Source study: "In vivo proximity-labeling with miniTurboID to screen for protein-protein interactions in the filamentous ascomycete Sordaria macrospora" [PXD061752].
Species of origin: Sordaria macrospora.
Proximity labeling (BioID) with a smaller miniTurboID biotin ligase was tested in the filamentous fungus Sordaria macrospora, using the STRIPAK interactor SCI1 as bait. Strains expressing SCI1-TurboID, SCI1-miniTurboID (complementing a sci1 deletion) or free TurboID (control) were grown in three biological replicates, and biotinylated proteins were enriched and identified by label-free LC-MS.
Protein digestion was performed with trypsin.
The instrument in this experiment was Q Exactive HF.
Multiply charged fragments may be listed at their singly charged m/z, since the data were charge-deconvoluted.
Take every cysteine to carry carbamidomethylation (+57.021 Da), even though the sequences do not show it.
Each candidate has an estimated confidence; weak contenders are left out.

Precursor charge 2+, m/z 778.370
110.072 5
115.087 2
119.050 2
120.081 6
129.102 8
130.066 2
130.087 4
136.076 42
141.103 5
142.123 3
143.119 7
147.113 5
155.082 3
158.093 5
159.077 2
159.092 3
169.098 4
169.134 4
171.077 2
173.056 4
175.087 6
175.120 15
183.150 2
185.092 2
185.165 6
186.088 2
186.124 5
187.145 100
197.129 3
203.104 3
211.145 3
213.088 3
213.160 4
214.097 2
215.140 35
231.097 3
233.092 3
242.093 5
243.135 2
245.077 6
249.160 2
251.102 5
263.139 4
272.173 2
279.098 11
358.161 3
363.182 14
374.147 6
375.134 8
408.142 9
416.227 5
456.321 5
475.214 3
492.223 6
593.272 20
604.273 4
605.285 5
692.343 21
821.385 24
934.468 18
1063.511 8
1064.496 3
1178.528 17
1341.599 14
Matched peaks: 136.076 is imm. Y, 158.093 is y1-17, 175.120 is y1, 187.145 is a2, 197.129 is b2-18, 203.104 is internal TE-28, 213.088 is internal TE-18, 215.140 is b2, 231.097 is internal TE, 243.135 is internal EL, 245.077 is internal DE, 251.102 is internal YD-28, 279.098 is internal YD, 358.161 is internal DEL, 363.182 is y3, 408.142 is internal YDE, 475.214 is b4-18, 492.223 is y4, 593.272 is y5, 692.343 is y6, 821.385 is y7, 934.468 is y8, 1063.511 is y9, 1178.528 is y10, 1341.599 is y11
Possible identities:
- TLYDELEVTEGMR 0.99
Mods: none | Elemental formula: C66H106N16O25S | Monoisotopic mass: 1554.7236 Da | Explained intensity: 72% | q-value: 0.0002 | Precursor neutral mass: 1554.725 Da